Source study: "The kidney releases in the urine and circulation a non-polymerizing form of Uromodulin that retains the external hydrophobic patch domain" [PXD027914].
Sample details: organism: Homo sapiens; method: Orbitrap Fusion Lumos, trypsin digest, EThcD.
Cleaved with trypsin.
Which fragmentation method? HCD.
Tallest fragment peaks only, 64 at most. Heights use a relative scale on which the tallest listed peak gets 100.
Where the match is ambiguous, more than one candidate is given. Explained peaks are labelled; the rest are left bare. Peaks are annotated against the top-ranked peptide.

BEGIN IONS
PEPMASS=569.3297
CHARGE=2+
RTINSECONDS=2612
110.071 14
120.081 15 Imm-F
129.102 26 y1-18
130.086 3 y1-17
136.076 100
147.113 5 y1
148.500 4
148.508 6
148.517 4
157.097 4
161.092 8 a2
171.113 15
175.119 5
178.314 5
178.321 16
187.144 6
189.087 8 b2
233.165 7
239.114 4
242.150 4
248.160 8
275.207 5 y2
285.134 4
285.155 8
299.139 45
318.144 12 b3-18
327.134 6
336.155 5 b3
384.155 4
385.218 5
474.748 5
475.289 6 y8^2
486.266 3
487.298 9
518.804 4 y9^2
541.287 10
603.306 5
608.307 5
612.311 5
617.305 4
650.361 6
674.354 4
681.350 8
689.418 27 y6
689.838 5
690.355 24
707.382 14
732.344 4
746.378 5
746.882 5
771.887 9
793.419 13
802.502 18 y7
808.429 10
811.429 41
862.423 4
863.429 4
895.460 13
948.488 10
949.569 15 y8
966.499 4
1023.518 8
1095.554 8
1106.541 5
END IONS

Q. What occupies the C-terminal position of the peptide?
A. K (lysine).

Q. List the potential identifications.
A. TSFISEVVKK (near certain, 99%)

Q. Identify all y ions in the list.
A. y1, y2, y6, y7, y8 and y9.

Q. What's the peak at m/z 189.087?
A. m/z 189.087 is assigned as b2, that is, the first 2 residues (TS), charge 1+.